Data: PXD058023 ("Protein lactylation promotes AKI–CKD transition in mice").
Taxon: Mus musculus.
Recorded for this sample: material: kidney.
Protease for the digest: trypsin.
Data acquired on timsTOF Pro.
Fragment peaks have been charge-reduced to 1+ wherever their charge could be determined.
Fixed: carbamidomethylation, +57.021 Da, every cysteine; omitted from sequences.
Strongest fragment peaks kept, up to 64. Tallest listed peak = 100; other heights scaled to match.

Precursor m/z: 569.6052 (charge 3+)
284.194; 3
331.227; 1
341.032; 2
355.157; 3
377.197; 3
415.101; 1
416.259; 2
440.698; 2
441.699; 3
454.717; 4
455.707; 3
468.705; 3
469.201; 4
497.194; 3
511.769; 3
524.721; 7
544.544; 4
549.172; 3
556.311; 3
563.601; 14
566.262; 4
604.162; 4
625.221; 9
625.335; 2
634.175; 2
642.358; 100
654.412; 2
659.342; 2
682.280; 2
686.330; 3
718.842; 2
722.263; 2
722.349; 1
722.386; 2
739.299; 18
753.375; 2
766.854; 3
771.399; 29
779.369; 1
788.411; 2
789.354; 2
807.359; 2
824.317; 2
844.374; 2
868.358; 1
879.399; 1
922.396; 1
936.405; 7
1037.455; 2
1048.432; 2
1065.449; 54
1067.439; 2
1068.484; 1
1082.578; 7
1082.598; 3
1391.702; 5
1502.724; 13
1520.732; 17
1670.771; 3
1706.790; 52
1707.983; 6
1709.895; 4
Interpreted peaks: 416.26 [y3 +QLR]; 642.36 [y5 +PE]; 771.40 [y6 +E]; 1082.58 [y8 +PK[hydroxyisobutyryl]]; 1391.70 [y11 +GHD]; 1520.73 [y12 +E]; 625.22 [b6]; 722.26 [b7 +P]; 936.41 [b8 +K[hydroxyisobutyryl]]; 468.71 [b8^2]; 1065.45 [b9 +E]; 766.85 [b13^2]; 625.34 [y5-NH3]; 377.20 [y6-H2O^2]; 1502.72 [y12-H2O]; 1048.43 [b9-NH3]; 524.72 [b9-NH3^2]; 1037.46 [a9]; 563.60 [prec-H2O^3]; 1706.79 [prec]
Candidate peptides: {"GEEGHDPK[hydroxyisobutyryl]EPEQLR": 0.90}
Mods: hydroxyisobutyrylation on K8
Precursor mass error: +1.8 ppm
Explained intensity: 73%
Bonds covered: 8 of 13
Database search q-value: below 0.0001
Source protein: Heterogeneous nuclear ribonucleoprotein A3 (Hnrnpa3, Q8BG05)
Location: 22-35
Observed mass: 1705.794 Da
Residues whose order the peaks leave open: G1-E2, G4-D6, P10-E11, Q12-L13